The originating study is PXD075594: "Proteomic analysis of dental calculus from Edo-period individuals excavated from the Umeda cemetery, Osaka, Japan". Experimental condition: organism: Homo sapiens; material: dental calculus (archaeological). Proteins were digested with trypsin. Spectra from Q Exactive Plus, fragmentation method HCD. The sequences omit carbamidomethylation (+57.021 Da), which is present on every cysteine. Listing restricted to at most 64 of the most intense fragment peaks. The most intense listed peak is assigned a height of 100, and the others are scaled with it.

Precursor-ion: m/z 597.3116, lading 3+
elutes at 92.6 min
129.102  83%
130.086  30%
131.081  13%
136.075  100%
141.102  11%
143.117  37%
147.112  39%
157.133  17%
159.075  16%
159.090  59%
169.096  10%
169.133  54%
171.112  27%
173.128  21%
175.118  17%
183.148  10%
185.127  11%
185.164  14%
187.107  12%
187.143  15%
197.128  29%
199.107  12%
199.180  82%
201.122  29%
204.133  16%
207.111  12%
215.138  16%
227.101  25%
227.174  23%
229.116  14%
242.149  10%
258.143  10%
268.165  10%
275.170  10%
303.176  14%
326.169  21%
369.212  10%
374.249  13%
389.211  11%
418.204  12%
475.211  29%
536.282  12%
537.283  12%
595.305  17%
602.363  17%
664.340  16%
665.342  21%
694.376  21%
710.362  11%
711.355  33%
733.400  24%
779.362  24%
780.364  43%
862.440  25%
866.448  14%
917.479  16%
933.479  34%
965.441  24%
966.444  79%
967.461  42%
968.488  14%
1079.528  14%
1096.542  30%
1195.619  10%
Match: PVATPEVYAQ[+0.9840]MIDRAK, more likely than not, 70%; PVATPEVYAQ[+0.9840]MLDRAK, less likely, 25%
These differ only by I and L, which have the same mass.
Measured neutral mass: 1788.913 Da
Assigned peaks (best match):
- y1-18, 129.102
- y1-17, 130.086
- Imm-Y, 136.075
- y1, 147.112
- a2, 169.133
- b2, 197.128
- y2-17, 201.122
- b3, 268.165
- internal-PEV, 326.169
- b4, 369.212
- y3, 374.249
- b6, 595.305
- y5, 602.363
- b7, 694.376
- y12^2+, 711.355
- y6, 733.400
- y7, 862.440
- y8, 933.479
- y9, 1096.542
- y10, 1195.619